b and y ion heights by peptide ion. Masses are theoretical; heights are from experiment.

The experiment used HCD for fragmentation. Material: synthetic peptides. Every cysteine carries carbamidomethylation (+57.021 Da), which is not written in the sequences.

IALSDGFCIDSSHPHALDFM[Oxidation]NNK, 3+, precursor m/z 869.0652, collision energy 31
147.113[9] y1
185.128[100] b2
261.156[10] y2
298.213[15] b3
375.199[10] y3
385.245[4] b4
500.271[3] b5
522.234[6] y4
553.258[4] y9 2+
601.785[7] y10 2+
669.302[23] y5
670.314[7] y11 2+
757.346[12] y13 2+
784.329[7] y6
814.860[21] y14 2+
871.402[19] y15 2+
897.413[5] y7
951.417[35] y16 2+
968.451[10] y8
1024.951[9] y17 2+
1053.462[24] y18 2+
1105.510[6] y9
1110.975[13] y19 2+
1154.491[30] y20 2+
1179.535[11] b11
1202.562[39] y10
1211.034[7] y21 2+
1246.552[4] y22 2+
1339.621[4] y11
1426.653[3] y12
1513.685[4] y13
1628.712[5] y14

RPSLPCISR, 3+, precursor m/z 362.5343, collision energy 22
175.119[8] y1
188.121[1] y3 2+
254.161[11] b2
262.151[19] y2
276.169[9] b5 2+
316.663[100] y5 2+
341.193[36] b3
375.235[49] y3
454.277[92] b4
535.266[43] y4
632.318[45] y5
711.361[9] b6

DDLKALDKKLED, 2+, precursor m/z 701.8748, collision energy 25
134.045[1] y1
231.061[4] b2
263.087[6] y2
344.145[7] b3
376.171[9] y3
472.240[5] b4
504.266[9] y4
514.293[7] b9 2+
530.306[22] y9 2+
543.277[12] b5
570.835[39] b10 2+
586.848[86] y10 2+
632.361[29] y5
635.356[100] b11 2+
644.361[70] y11 2+
656.361[8] b6
747.388[11] y6
771.388[25] b7
860.472[12] y7
899.483[8] b8
931.509[32] y8
1027.578[11] b9
1059.604[5] y9
1140.662[8] b10

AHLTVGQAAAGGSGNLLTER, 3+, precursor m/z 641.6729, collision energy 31
175.119[15] y1
209.103[14] b2
304.162[7] y2
322.187[9] b3
354.195[37] b7 2+
389.714[74] b8 2+
405.209[35] y3
423.235[7] b4
425.233[32] b9 2+
445.241[3] y8 2+
460.751[5] b10 2+
473.751[5] y9 2+
489.262[5] b11 2+
502.262[3] y10 2+
517.773[3] b12 2+
518.293[40] y4
522.303[10] b5
537.781[6] y11 2+
579.325[13] b6
631.377[17] y5
703.363[6] b16 2+
707.383[54] b7
745.420[12] y6
778.421[56] b8
802.442[41] y7
849.458[35] b9
889.474[21] y8
920.495[13] b10
946.495[36] y9
977.516[5] b11
1003.517[100] y10
1034.538[5] b12
1074.554[54] y11
1145.591[10] y12